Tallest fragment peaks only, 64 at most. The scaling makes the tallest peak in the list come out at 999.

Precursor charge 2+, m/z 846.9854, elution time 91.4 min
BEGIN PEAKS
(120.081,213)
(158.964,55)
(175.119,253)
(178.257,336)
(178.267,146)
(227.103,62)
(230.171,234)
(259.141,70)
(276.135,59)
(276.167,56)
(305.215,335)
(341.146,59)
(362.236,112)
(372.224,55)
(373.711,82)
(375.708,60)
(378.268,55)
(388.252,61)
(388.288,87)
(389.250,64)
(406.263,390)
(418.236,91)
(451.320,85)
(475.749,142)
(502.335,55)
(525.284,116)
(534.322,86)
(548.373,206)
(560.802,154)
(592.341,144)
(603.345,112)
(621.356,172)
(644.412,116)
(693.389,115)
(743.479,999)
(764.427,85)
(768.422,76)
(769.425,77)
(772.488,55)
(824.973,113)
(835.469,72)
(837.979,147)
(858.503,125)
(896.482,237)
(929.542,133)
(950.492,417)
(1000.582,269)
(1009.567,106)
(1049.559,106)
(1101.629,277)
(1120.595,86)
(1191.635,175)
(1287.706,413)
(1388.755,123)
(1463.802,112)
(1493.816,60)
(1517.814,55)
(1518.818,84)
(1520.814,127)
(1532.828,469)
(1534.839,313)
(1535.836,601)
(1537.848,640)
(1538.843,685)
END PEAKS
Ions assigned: 175.119 (y1), 259.141 (y2-NH3), 276.167 (y2), 305.215 (tag ion), 372.224 (y3-NH3), 378.268 (a1), 389.250 (y3), 406.263 (b1), 502.335 (y4), 592.341 (b2), 644.412 (y6), 693.389 (b3), 743.479 (y7), 764.427 (b4), 835.469 (b5), 837.979 (precursor-H2O++), 858.503 (y8), 929.542 (y9), 950.492 (b6), 1000.582 (y10), 1049.559 (b7), 1101.629 (y11), 1120.595 (b8), 1191.635 (b9), 1287.706 (y12)
ID: [TMTpro]-TWTAADVAAIITR - 99%
Modified residues: a TMTpro tag on the N-terminus
Calculated mass: 1691.9531 Da
Precursor mass error: +1.9 ppm
Organism: Mus musculus
Neutral mass: 1691.956 Da
Another precursor seems to contribute: [TMTpro]-TQSFQLIVQGAPELK[TMTpro]PNEIMPK[TMTpro], 4+, precursor 845.99. Ions: 451.320 (y1), 534.322 (b2), 548.373 (y2), 621.356 (b3), 768.422 (b4), 896.482 (b5), 1009.567 (b6)

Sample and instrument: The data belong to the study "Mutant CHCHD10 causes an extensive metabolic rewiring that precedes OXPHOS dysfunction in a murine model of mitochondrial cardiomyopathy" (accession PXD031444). The sample under study is from Mus musculus. Sample conditions: material: heart. Proteins were cut into peptides with trypsin. Instrument and fragmentation method: Orbitrap Fusion Lumos, HCD.